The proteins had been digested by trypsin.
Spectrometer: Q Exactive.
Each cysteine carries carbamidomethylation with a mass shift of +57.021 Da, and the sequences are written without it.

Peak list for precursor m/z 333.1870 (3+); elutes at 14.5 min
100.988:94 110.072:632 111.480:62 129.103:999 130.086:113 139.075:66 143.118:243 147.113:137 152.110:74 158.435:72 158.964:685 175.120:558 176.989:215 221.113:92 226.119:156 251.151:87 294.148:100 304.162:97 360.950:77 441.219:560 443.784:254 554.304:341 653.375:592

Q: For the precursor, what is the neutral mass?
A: Multiplying (m/z − 1.00728) by 3 gives a neutral mass of 996.539 Da.

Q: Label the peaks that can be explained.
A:
175.120  y1
304.162  y2
441.219  y3
221.113  y3++
554.304  y4
653.375  y5
251.151  int. LH
110.072  H immonium

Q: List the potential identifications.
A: TDKVLHER
Certainty: 99%

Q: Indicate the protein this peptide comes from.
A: Peptidase, U32 family (TPHV1_40147, A0A0B7GVE1, Treponema phagedenis), residues 417 to 424 (not unique: other genes encoding it, 1).

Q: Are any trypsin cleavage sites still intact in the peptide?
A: The enzyme failed to cut after K3, giving a count of 1.

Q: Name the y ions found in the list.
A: y1, y2, y3, y4 and y5.